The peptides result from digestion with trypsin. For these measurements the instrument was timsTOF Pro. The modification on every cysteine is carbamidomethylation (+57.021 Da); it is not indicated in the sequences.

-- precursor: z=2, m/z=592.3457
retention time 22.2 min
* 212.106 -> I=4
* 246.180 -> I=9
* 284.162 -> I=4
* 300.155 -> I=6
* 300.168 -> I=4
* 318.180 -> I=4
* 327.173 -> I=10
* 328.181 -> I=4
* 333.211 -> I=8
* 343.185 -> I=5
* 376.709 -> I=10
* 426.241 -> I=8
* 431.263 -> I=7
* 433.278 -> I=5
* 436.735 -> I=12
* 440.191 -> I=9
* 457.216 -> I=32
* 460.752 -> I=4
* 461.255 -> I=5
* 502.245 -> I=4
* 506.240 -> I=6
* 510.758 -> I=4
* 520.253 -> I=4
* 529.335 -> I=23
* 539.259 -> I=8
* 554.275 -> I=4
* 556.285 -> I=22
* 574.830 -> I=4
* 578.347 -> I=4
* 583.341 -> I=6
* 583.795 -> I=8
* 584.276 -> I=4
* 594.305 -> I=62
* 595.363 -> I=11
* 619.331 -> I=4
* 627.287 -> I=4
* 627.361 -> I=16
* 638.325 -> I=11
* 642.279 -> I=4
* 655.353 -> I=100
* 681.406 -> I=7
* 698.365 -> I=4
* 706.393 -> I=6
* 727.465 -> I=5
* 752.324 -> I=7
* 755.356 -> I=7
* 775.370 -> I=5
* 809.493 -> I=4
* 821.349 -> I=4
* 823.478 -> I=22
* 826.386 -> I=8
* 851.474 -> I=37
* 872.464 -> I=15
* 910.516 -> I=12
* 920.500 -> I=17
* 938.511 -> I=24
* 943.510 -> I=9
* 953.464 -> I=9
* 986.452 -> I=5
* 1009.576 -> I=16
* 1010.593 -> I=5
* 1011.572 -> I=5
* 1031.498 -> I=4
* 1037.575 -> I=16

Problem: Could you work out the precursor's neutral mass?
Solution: Evaluating 2 × (m/z − 1.00728) gives 1182.677 Da.

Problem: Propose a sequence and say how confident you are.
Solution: GRQDVVPVSVK [99%]

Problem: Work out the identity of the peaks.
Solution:
ion	m/z
y2	246.180
int PVS	284.162
b6²⁺	328.181
y3	333.211
b7²⁺	376.709
b8²⁺	426.241
b4-NH3	440.191
b4	457.216
b9-H2O²⁺	460.752
b9-H2O²⁺ 13C	461.255
y5	529.335
b5-NH3	539.259
b5	556.285
p-H2O²⁺	583.341
a6	627.361
b6-NH3	638.325
b6	655.353
y7	727.465
a8	823.478
b8	851.474
a9	910.516
b9-H2O	920.500
b9	938.511
a10	1009.576
b10	1037.575

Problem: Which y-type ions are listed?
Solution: y2, y3, y5 and y7.

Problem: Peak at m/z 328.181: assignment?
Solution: The peak at m/z 328.181 comes from b6²⁺, that is, the first 6 residues (GRQDVV), charge 2+.

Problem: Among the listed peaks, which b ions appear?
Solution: b4, b5, b6, b7, b8, b9 and b10.

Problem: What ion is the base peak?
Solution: You are looking at b6 at m/z 655.353, which corresponds to the first 6 residues (GRQDVV), charge 1+.